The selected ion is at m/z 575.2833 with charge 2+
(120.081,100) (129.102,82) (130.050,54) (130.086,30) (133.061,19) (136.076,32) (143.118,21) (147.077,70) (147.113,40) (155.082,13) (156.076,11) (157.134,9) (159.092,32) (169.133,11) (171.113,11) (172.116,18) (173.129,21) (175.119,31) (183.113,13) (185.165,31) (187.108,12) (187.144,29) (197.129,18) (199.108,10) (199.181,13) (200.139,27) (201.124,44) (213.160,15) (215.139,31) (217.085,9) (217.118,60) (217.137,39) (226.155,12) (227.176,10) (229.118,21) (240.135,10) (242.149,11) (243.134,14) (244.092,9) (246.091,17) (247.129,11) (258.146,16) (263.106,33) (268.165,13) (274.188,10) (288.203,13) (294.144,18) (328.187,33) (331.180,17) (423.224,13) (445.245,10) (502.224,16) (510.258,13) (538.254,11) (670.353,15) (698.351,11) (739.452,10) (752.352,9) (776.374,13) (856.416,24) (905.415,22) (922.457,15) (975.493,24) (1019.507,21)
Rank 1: DRTEPVTGFQ [about even, 45%]
Precursor neutral mass: 1148.552 Da
Peak annotations:
(120.081,100) [Imm-F] (129.102,82) [unknown] (130.050,54) [y1-NH3] (130.086,30) [unknown] (133.061,19) [unknown] (136.076,32) [unknown] (143.118,21) [unknown] (147.077,70) [y1] (147.113,40) [unknown] (155.082,13) [unknown] (156.076,11) [unknown] (157.134,9) [unknown] (159.092,32) [unknown] (169.133,11) [unknown] (171.113,11) [unknown] (172.116,18) [unknown] (173.129,21) [unknown] (175.119,31) [unknown] (183.113,13) [unknown] (185.165,31) [unknown] (187.108,12) [unknown] (187.144,29) [unknown] (197.129,18) [unknown] (199.108,10) [unknown] (199.181,13) [unknown] (200.139,27) [unknown] (201.124,44) [unknown] (213.160,15) [unknown] (215.139,31) [unknown] (217.085,9) [unknown] (217.118,60) [unknown] (217.137,39) [unknown] (226.155,12) [unknown] (227.176,10) [unknown] (229.118,21) [unknown] (240.135,10) [int VTG-H2O] (242.149,11) [unknown] (243.134,14) [unknown] (244.092,9) [unknown] (246.091,17) [unknown] (247.129,11) [unknown] (258.146,16) [int VTG] (263.106,33) [unknown] (268.165,13) [unknown] (274.188,10) [unknown] (288.203,13) [unknown] (294.144,18) [y2] (328.187,33) [unknown] (331.180,17) [unknown] (423.224,13) [unknown] (445.245,10) [unknown] (502.224,16) [b4] (510.258,13) [unknown] (538.254,11) [unknown] (670.353,15) [a6] (698.351,11) [b6] (739.452,10) [unknown] (752.352,9) [unknown] (776.374,13) [unknown] (856.416,24) [b8] (905.415,22) [unknown] (922.457,15) [unknown] (975.493,24) [unknown] (1019.507,21) [unknown]

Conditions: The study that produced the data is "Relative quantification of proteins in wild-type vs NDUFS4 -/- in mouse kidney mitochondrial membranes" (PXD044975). Taxonomy: Mus musculus. Conditions of this sample: material: kidney mitochondrial membranes; genotype: Ndufs4 knockout (-/-); health: Leigh syndrome model; time: age 4-5 weeks. The proteins underwent trypsin digestion. The mass spectrometer used was Q Exactive HF, with HCD as the fragmentation method.